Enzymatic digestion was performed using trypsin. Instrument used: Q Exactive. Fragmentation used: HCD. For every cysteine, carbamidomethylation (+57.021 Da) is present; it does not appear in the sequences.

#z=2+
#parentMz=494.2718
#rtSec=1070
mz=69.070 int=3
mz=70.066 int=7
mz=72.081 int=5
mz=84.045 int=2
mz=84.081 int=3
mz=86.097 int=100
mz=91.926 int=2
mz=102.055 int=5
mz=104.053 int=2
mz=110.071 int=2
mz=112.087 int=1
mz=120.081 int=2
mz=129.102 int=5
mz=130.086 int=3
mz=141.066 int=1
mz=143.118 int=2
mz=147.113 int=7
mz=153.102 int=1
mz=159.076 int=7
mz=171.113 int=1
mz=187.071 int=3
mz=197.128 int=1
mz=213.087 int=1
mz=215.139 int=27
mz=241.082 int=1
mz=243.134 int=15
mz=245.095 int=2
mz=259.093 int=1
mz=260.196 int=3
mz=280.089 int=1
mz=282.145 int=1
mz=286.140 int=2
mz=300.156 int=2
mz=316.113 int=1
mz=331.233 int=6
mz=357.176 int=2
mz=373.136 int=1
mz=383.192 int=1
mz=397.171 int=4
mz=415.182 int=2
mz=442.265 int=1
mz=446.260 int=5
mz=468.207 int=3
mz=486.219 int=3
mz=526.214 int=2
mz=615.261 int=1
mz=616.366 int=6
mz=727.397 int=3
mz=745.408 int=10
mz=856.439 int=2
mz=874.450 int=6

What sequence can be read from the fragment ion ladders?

Neutral mass 986.529 Da (precursor m/z 494.2718, 2+).

Reading the y ions from the C-terminus, with water plus a proton (19.018) as the start:
y1 147.113: +128.095 = K
y2 260.196: +113.083 = L/I
y3 331.233: +71.037 = A
y4 446.260: +115.027 = D
y6 616.366: +170.106 = a gap that may be A + V, or G + L/I (this step gives no order)
y7 745.408: +129.042 = E
y8 874.450: +129.042 = E
From the last y ion to the whole peptide (MH+): 113.09 = L/I

Together the steps give LEE<gap 170.106>DALK, with each open stretch written as its mass. Leu and Ile weigh the same, so both are written L.

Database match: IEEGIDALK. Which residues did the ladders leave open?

GI accounts for the 170.106 gap (calc. 170.106).
Total: 986.528 Da calculated, 986.529 Da from the precursor.

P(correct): 99%
Peak assignments:
m/z 84.045: imm(E-H2O)
m/z 84.081: imm(K-NH3)
m/z 86.097: imm(L/I)
m/z 102.055: imm(E)
m/z 129.102: y1-H2O+
m/z 130.086: y1-NH3+
m/z 143.118: GI-CO internal
m/z 147.113: y1+
m/z 159.076: EG-CO internal
m/z 171.113: GI internal
m/z 187.071: EG internal
m/z 215.139: a2+
m/z 241.082: EE-H2O internal
m/z 243.134: b2+
m/z 259.093: EE internal
m/z 260.196: y2+
m/z 282.145: EGI-H2O internal
m/z 286.140: GID internal
m/z 300.156: EGI internal
m/z 316.113: EEG internal
m/z 331.233: y3+
m/z 357.176: GIDA internal
m/z 415.182: EGID internal
m/z 446.260: y4+
m/z 616.366: y6+
m/z 727.397: y7-H2O+
m/z 745.408: y7+
m/z 856.439: y8-H2O+
m/z 874.450: y8+